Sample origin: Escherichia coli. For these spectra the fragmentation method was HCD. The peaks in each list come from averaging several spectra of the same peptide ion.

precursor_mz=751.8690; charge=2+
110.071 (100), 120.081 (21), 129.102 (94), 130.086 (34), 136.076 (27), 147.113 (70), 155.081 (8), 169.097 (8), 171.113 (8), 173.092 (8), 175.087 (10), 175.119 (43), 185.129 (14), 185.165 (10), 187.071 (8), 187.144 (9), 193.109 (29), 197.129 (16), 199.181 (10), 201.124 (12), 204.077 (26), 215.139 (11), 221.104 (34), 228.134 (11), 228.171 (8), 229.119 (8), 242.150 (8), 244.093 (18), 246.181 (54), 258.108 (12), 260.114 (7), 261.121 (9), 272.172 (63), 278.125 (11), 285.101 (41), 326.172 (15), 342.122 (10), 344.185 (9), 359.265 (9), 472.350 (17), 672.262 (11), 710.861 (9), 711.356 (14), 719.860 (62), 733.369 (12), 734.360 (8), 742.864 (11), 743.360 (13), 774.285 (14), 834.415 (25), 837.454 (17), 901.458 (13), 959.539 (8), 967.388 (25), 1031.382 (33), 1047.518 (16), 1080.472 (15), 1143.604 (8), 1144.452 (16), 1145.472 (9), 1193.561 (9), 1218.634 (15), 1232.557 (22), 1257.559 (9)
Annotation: 147.113 [y1], 246.181 [y2], 359.265 [y3], 472.350 [y4], 959.539 [y9], 1218.634 [y11], 285.101 [b2], 342.122 [b3], 774.285 [b6], 1031.382 [b9], 1257.559 [b11], 129.102 [y1-H2O], 130.086 [y1-NH3], 228.171 [y2-H2O], 1143.604 [y10-H2O], 221.104 [b2-CH4SO], 278.125 [b3-CH4SO], 967.388 [b9-CH4SO], 1080.472 [b10-CH4SO], 1193.561 [b11-CH4SO], 719.860 [parent-CH4SO^2], 742.864 [parent-H2O^2], 743.360 [parent-NH3^2], 258.108 [internal AAD], 110.071 [imm. H]
Best match: HM[Oxidation]GW[Oxidation]TEAADLIVK
Match probability: 99%
Calculated monoisotopic mass: 1501.7235 Da | Taxon: Escherichia coli